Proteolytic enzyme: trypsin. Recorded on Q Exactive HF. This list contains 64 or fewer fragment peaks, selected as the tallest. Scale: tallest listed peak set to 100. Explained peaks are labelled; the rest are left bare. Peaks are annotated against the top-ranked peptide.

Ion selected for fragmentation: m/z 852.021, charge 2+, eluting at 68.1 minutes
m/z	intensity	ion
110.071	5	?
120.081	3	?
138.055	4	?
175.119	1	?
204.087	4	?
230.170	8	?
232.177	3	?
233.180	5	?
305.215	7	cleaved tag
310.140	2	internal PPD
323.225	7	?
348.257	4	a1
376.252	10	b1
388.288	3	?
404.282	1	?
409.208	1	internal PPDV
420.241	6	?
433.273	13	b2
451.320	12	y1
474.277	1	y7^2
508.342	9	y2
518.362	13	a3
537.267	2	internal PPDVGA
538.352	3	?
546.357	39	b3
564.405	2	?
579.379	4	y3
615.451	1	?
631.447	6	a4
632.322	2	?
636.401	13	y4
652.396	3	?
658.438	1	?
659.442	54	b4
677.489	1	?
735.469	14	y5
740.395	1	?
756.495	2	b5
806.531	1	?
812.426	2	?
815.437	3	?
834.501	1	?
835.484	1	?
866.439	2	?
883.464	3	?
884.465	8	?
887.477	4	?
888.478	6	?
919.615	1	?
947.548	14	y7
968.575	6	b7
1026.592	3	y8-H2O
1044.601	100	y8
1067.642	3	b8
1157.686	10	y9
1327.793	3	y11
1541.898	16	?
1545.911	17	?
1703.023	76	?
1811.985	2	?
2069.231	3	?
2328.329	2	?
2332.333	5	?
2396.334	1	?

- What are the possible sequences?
  (+304.21)-AGILPPDVGAGK(+304.21)
How sure: 0.99

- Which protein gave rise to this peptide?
  Neuronal cell adhesion molecule (Nrcam, P97686), residues 1054 to 1065; it is shared, with other genes numbering 2.

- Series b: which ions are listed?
  b1, b2, b3, b4, b5, b7 and b8.

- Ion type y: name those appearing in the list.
  y1, y2, y3, y4, y5, y7, y8, y9 and y11.